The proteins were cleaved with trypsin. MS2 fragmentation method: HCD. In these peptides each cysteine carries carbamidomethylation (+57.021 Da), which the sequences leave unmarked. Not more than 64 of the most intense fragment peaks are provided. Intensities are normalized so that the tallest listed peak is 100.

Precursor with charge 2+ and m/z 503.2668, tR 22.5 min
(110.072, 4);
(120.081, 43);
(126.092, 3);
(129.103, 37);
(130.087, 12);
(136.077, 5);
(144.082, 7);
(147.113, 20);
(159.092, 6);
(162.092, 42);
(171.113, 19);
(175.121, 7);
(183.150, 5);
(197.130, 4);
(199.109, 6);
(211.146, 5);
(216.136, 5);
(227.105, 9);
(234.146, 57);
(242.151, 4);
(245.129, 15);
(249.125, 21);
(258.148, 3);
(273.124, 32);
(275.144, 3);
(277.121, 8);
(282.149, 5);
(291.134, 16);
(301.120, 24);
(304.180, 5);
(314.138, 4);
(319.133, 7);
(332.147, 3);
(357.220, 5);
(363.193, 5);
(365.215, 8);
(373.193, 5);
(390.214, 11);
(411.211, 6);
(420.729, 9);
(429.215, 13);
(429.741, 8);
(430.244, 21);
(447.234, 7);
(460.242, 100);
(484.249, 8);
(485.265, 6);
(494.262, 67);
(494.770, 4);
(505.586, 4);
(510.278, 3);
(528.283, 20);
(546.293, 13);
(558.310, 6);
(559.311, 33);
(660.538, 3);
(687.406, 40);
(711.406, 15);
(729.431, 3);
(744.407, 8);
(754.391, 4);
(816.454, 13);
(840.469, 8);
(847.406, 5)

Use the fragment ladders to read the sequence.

For precursor m/z 503.2668 and charge 2+: neutral mass 1004.519 Da.

y ladder, read from the C-terminal end, beginning with water plus a proton (19.018):
y1 147.113: +128.095 = K
y2 234.146: +87.033 = S
y4 460.242: +226.096 = perhaps E + P (order unknown)
y5 559.311: +99.069 = V
y6 687.406: +128.095 = K
y7 816.454: +129.048 = E
From the last y ion to the whole peptide (MH+): 189.07 = F with the terminal +42.01

Series: b; read from: N-terminus; start: a proton (1.007):
b? 319.133: +318.126 = a gap, left open
b? 546.293: +227.160 = perhaps K + V (order unknown)

From these steps alone: [Acetyl]-FEKV{226.096}SK.

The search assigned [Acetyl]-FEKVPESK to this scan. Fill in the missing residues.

226.096: PE, 226.095 by calculation
Whole peptide: calculated 1004.518 Da, measured 1004.519.

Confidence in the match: confident, 99%
Fragment ions: 120.081 is immonium F, 129.103 is y1-H2O, 130.087 is y1-NH3, 147.113 is y1, 162.092 is a1, 197.130 is VP internal, 199.109 is PE-CO internal, 216.136 is y2-H2O, 227.105 is PE internal, 234.146 is y2, 258.148 is EK internal, 291.134 is a2, 301.120 is b2-H2O, 314.138 is PES internal, 319.133 is b2, 429.215 is b3-H2O, 460.242 is y4, 494.262 is prec-H2O++, 528.283 is b4-H2O, 546.293 is b4, 559.311 is y5, 687.406 is y6, 816.454 is y7